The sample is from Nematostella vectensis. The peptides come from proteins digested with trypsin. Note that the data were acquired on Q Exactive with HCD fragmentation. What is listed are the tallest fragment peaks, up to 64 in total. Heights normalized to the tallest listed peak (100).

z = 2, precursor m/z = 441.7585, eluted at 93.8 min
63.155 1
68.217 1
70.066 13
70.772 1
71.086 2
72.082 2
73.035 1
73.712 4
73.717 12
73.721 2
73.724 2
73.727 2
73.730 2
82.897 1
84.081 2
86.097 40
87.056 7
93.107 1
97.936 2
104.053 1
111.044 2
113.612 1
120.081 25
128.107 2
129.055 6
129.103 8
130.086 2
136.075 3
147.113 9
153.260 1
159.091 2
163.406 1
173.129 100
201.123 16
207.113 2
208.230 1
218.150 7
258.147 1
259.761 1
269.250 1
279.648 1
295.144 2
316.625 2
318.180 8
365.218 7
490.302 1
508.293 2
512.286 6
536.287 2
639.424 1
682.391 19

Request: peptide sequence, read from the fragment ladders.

The neutral mass is 881.502 Da for the 2+ precursor at m/z 441.7585.

We read the y series from the C-terminus, starting from water plus a proton (19.018):
y1 147.113: +128.095 = K
y2 218.150: +71.037 = A
y3 365.218: +147.068 = F
y4 512.286: +147.068 = F
y6 682.391: +170.105 = a mass that would fit A + V, or G + L/I
End of the y ladder to MH+: 200.12 = a mass that would fit L/I + S, or T + V

Series: b; read from: N-terminus; start: a proton (1.007):
b2 201.123: +200.116 = a mass that would fit L/I + S, or T + V
b3 258.147: +57.024 = G

Across the two ladders, b 258.147 to the complement of y 512.286: 113.08 = L/I

Result: [gap 200.116]GLFFAK, incomplete where a mass is shown. Any L could be I.

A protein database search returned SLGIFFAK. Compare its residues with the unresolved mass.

200.116: SL, 200.116 by calculation
Its calculated mass is 881.501 Da, and the precursor gives 881.502.

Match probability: 0.99
Ions assigned: 84.081 is immonium K-17; 86.097 is immonium L/I; 120.081 is immonium F; 129.103 is y1-18; 130.086 is y1-17; 147.113 is y1; 173.129 is a2; 201.123 is b2; 218.150 is y2; 258.147 is b3; 295.144 is int. FF; 318.180 is int. GIF; 365.218 is y3; 512.286 is y4; 682.391 is y6